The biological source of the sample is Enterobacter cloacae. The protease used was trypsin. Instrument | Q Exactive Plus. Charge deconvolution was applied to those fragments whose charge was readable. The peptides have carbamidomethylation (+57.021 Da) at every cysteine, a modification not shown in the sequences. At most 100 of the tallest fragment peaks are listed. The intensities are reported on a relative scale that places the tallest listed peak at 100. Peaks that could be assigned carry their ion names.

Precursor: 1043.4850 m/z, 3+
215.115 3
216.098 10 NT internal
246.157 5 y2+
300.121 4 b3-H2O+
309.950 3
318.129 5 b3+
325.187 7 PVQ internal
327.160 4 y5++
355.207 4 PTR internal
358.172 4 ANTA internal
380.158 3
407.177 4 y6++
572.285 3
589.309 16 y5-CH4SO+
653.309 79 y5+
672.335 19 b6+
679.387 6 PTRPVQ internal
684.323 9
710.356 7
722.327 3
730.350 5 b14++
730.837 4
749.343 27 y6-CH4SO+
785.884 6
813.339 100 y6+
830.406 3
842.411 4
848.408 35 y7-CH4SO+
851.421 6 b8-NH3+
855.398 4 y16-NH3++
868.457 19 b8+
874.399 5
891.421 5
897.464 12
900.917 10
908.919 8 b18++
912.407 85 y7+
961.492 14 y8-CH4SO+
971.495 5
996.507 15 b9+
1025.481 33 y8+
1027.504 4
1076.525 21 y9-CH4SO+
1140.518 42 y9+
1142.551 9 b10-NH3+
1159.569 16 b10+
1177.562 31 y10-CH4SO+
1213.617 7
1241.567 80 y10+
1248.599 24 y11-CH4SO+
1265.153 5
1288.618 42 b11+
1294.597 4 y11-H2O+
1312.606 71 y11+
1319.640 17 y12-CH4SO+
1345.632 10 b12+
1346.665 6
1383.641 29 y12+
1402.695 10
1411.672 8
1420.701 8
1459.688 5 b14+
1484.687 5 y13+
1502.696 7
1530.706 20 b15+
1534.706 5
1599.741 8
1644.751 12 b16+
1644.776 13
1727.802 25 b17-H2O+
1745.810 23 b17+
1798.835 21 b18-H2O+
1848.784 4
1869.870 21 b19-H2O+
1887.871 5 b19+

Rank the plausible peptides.
TTDPTRPVQYEGGGANTAATDIVCPM[Oxidation]YAR 0.99